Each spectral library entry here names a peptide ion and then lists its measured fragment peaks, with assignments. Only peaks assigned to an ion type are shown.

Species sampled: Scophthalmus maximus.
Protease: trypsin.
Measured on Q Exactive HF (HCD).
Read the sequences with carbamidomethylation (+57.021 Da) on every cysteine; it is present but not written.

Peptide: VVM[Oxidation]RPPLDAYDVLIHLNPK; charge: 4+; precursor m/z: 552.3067
110.071(0.254) "Imm-H"
129.103(0.237) "y1-H2O"
136.076(0.562) "Imm-Y"
147.113(0.152) "y1"
171.149(1.000) "a2"
199.144(0.303) "b2"
244.165(0.283) "y2"
304.680(0.180) "y5 2+"
358.210(0.215) "y3"
361.223(0.144) "y6 2+"
467.300(0.175) "y8 2+"
471.292(0.177) "y4"
504.278(0.153) "y13 3+"
606.341(0.196) "y10 2+"
608.352(0.413) "y5"
670.033(0.486) "y17 3+"
690.368(0.171) "y12-H2O 2+"
699.374(0.173) "y12 2+"
703.054(0.372) "y18 3+"
721.440(0.461) "y6"
834.517(0.411) "y7"
1048.610(0.241) "y9"
Probability correct: 99%

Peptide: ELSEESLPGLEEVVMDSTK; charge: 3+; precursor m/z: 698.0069
129.102(0.357) "y1-H2O"
147.113(0.271) "y1"
215.139(0.440) "a2"
243.134(0.198) "b2"
268.165(0.158) "int. LPG"
312.157(0.199) "b3-H2O"
335.192(0.274) "y3"
346.126(0.175) "int. SEE"
397.209(0.253) "int. PGLE"
450.218(0.293) "y4"
526.247(0.361) "int. PGLEE"
581.258(0.618) "y5"
643.823(0.160) "y12-H2O 2+"
652.825(0.869) "y12 2+"
657.281(0.262) "b6-H2O"
680.326(1.000) "y6"
760.368(0.255) "a7"
770.364(0.279) "b7-H2O"
779.395(0.504) "y7"
788.369(0.203) "b7"
908.438(0.619) "y8"
1019.479(0.148) "y9-H2O"
1037.489(0.587) "y9"
1207.582(0.177) "y11"
1304.627(0.356) "y12"
Probability correct: 99%

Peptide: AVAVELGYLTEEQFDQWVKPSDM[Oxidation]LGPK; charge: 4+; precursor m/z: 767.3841
120.081(0.175) "Imm-F"
129.102(0.172) "y1-H2O"
136.076(0.346) "Imm-Y"
143.118(1.000) "a2"
159.092(0.064) "Imm-W"
171.113(0.735) "b2"
197.129(0.063) "int. LT-H2O"
203.103(0.072) "int. TE-CO"
215.139(0.095) "int. LT"
229.118(0.065) "int. VE"
231.096(0.119) "int. TE"
242.150(0.344) "b3"
300.155(0.197) "int. AVE"
313.225(0.058) "a4"
334.176(0.085) "int. LGY"
341.219(0.075) "b4"
470.263(0.126) "b5"
494.761(0.089) "y9 2+"
561.309(0.061) "y5"
583.347(0.069) "b6"
637.335(0.064) "y11 2+"
640.366(0.128) "b7"
701.362(0.092) "y12 2+"
758.877(0.190) "y13 2+"
796.418(0.125) "y8-CH4SO"
803.430(0.198) "b8"
832.410(0.343) "y14 2+"
860.419(0.507) "y8"
887.934(0.121) "y15-NH3 2+"
896.440(0.271) "y15 2+"
928.957(0.104) "y16-CH4SO 2+"
951.957(0.081) "y16-H2O 2+"
952.453(0.109) "y16-NH3 2+"
960.963(0.328) "y16 2+"
988.513(0.225) "y9"
993.484(0.070) "y17-CH4SO 2+"
1016.972(0.095) "y17-NH3 2+"
1025.486(0.298) "y17 2+"
1044.016(0.133) "y18-CH4SO 2+"
1067.500(0.073) "y18-NH3 2+"
1076.015(0.484) "y18 2+"
1087.580(0.097) "y10"
1132.554(0.181) "y19 2+"
1242.595(0.139) "y21 2+"
Probability correct: 99%

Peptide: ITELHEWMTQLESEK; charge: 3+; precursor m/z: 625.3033
110.070(0.774) "Imm-H"
129.102(0.914) "y1-H2O"
147.113(0.791) "y1"
159.091(0.375) "Imm-W"
187.144(0.604) "a2"
197.130(0.233) "b2-H2O"
215.140(0.659) "b2"
230.113(0.189) "int. TQ"
231.096(0.217) "int. TE"
363.188(0.415) "y3"
474.219(0.187) "y4-H2O"
492.231(0.315) "y4"
605.313(0.582) "y5"
709.328(0.636) "y11 2+"
716.353(0.251) "y6-NH3"
733.379(0.273) "y6"
765.870(0.338) "y12 2+"
821.391(0.296) "y13-H2O 2+"
830.382(0.430) "y13 2+"
834.420(0.644) "y7"
871.903(0.191) "y14-H2O 2+"
872.411(0.330) "y14-NH3 2+"
880.911(1.000) "y14 2+"
909.440(0.234) "b7"
910.441(0.251) "b7 M+1"
965.472(0.344) "y8"
1040.483(0.245) "b8"
1151.523(0.490) "y9"
1280.583(0.292) "y10"
Probability correct: 99%